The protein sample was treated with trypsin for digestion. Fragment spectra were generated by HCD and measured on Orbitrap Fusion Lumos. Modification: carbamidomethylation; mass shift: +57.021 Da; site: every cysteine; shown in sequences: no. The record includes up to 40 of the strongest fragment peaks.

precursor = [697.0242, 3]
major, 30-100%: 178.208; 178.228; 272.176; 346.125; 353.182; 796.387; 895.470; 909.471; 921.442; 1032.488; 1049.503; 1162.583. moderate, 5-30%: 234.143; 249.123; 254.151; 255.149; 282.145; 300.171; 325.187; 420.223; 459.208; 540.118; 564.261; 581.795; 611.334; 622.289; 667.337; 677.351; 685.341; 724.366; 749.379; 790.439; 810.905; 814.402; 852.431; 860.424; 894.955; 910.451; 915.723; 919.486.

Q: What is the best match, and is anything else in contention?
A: QGLAVTDEILQGK(+114.04)SDWSK
Certainty: 0.99

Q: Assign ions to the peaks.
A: [(234.143, "y2+"), (420.223, "y3+"), (622.289, "y5+"), (921.442, "y7+"), (1049.503, "y8+"), (1162.583, "y9+"), (581.795, "y9++"), (810.905, "y13++"), (860.424, "y14++"), (685.341, "b7+"), (814.402, "b8+"), (1032.488, "y8-NH3+"), (282.145, "b3-NH3+"), (353.182, "b4-NH3+"), (667.337, "b7-H2O+"), (796.387, "b8-H2O+"), (909.471, "b9-H2O+"), (910.451, "b9-NH3+"), (346.125, "internal-TDE"), (459.208, "internal-TDEI")]

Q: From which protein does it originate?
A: Poly(A) polymerase gamma (PAPOLG, Q9BWT3), residues 342 to 359.

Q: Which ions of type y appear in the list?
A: y2, y3, y5, y7, y8, y9, y13 and y14.